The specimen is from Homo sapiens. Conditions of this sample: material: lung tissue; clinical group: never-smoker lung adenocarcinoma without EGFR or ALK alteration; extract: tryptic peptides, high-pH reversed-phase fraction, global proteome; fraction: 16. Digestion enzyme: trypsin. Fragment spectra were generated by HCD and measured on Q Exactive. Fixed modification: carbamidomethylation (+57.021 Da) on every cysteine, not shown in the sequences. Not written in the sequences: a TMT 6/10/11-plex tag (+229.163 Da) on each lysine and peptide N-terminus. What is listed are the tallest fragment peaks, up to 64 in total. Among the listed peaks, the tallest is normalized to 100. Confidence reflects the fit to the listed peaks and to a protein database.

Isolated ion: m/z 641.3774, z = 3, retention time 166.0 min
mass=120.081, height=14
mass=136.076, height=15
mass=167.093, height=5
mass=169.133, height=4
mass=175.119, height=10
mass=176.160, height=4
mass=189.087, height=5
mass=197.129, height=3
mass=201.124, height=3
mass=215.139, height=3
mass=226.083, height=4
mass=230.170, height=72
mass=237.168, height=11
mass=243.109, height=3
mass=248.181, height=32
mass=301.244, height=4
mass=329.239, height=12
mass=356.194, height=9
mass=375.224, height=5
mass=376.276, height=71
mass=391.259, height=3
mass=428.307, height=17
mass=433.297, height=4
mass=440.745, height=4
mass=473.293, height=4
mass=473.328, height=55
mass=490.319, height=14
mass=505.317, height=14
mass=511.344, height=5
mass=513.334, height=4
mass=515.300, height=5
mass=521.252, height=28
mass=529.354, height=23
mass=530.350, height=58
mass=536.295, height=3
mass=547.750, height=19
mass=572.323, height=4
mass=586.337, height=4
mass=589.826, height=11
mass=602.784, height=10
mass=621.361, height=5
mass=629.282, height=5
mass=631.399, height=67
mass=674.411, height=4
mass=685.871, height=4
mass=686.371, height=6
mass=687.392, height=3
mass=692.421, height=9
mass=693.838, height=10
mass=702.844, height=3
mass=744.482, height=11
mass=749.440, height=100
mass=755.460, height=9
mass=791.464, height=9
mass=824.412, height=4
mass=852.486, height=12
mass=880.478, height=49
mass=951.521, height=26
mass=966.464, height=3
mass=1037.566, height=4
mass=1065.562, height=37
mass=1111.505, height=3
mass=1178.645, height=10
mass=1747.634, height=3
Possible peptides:
- VVTYGMANLLTGPK: 99%
Mods: only the fixed ones; Calculated monoisotopic mass: 1921.1113 Da; Backbone bonds with an ion: 13 of 13; Protein match: Synaptic vesicle membrane protein VAT-1 homolog (VAT1, Q99536); Taxon: Homo sapiens; Precursor neutral mass: 1921.110 Da; Residues whose order the peaks leave open: none
Assigned peaks:
* 376.28 = y1
* 473.33 = y2
* 237.17 = y2²⁺
* 530.35 = y3
* 631.40 = y4
* 744.48 = y5
* 329.24 = b1
* 428.31 = b2
* 529.35 = b3
* 692.42 = b4
* 749.44 = b5
* 880.48 = b6
* 951.52 = b7
* 1065.56 = b8
* 1178.65 = b9
* 511.34 = b3-H2O
* 674.41 = b4-H2O
* 301.24 = a1
* 852.49 = a6
* 1037.57 = a8
* 197.13 = internal LT-H2O
* 201.12 = internal VT
* 215.14 = internal LT
* 136.08 = imm Y
* 230.17 = whole tag